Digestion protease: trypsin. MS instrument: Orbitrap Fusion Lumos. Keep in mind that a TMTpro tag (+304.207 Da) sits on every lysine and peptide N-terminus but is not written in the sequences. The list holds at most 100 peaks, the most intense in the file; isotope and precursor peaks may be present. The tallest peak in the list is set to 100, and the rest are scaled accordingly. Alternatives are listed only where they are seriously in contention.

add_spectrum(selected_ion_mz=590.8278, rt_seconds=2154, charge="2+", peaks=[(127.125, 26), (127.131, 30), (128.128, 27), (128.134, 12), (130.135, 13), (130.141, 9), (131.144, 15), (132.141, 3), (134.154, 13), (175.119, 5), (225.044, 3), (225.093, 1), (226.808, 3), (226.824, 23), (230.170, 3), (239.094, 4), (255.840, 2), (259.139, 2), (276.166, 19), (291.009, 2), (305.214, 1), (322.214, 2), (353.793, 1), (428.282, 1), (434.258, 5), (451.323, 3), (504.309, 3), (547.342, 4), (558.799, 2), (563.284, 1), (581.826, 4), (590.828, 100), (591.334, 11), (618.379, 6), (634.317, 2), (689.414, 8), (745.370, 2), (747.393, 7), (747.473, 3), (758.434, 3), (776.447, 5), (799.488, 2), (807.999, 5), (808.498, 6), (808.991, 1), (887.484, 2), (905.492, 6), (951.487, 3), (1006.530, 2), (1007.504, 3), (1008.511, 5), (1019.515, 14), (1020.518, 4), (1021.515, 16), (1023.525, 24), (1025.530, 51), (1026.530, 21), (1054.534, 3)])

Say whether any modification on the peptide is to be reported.
None to report.

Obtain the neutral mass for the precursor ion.
Result 1179.641 Da; calc: (m/z − 1.00728) × 2.

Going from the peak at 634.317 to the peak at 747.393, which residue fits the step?
Difference 113.076, in line with leucine or isoleucine (L/I) (residue mass 113.084).

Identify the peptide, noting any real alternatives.
- ELAASETR (0.99)

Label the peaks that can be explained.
{"175.119": "y1+ +R", "276.166": "y2+ +T", "563.284": "y5+ +ASE", "634.317": "y6+ +A", "747.393": "y7+ +L", "434.258": "b1+ +E", "547.342": "b2+ +L", "618.379": "b3+ +A", "689.414": "b4+ +A", "776.447": "b5+ +S", "905.492": "b6+ +E", "1006.530": "b7+ +T", "259.139": "y2-NH3+", "758.434": "b5-H2O+", "887.484": "b6-H2O+", "581.826": "p-H2O++", "590.828": "p++", "305.214": "whole tag", "127.125": "reporter", "127.131": "reporter", "128.128": "reporter", "128.134": "reporter", "130.135": "reporter", "130.141": "reporter", "131.144": "reporter", "132.141": "reporter", "134.154": "reporter", "591.334": "p++ 13C"}

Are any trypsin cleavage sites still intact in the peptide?
It has none.

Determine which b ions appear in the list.
b1, b2, b3, b4, b5, b6 and b7.